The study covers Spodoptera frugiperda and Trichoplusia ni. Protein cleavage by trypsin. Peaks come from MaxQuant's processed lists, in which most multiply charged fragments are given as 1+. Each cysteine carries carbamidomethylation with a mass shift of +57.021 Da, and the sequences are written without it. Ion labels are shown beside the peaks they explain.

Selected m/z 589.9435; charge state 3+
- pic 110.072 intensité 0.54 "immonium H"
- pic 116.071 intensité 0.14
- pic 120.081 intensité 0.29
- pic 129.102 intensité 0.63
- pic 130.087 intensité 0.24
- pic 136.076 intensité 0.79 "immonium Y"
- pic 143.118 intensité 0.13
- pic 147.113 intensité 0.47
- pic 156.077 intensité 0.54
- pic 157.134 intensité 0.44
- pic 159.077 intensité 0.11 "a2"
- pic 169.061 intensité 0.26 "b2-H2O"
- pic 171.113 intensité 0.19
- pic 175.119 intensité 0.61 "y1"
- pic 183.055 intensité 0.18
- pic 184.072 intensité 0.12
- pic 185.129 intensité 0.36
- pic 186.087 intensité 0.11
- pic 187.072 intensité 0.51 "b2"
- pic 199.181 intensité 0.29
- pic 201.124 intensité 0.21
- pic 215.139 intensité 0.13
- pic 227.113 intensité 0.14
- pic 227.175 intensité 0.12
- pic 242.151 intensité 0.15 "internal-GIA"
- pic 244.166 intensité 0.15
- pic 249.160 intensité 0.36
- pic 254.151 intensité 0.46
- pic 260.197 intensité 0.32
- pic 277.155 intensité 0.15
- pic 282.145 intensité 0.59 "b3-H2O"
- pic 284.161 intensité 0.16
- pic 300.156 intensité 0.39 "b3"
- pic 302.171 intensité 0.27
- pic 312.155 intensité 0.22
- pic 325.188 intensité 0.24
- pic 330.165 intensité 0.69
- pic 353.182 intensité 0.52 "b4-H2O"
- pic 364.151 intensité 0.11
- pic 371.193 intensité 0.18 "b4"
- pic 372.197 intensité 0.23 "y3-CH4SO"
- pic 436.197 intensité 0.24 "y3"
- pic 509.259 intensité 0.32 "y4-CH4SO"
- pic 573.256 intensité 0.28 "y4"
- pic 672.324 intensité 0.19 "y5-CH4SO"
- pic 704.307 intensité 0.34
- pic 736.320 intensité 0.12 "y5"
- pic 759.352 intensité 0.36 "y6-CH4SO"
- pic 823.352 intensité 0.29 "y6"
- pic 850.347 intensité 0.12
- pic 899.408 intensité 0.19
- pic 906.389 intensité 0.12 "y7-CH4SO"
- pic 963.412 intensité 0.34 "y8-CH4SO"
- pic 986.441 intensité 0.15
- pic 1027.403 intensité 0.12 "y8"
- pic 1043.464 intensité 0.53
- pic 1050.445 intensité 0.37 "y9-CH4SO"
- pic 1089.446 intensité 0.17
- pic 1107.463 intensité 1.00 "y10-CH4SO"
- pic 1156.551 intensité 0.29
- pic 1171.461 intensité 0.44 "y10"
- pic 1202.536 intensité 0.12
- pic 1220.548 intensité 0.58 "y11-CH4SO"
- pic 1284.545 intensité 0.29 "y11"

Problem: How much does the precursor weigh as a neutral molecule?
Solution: M = (m/z − 1.00728) × 3 = 1766.809 Da.

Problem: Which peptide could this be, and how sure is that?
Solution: EGIAILGSGM(ox)SYHNM(ox)R (confident, 99%)

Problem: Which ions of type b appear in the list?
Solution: b2, b3 and b4.

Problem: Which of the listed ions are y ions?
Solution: y1, y3, y4, y5, y6, y8, y10 and y11.

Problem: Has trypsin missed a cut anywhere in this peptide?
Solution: Missed cleavages: none.

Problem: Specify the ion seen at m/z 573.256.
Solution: Assignment for m/z 573.256: y4, i.e. the last 4 residues (HNMR), charge 1+.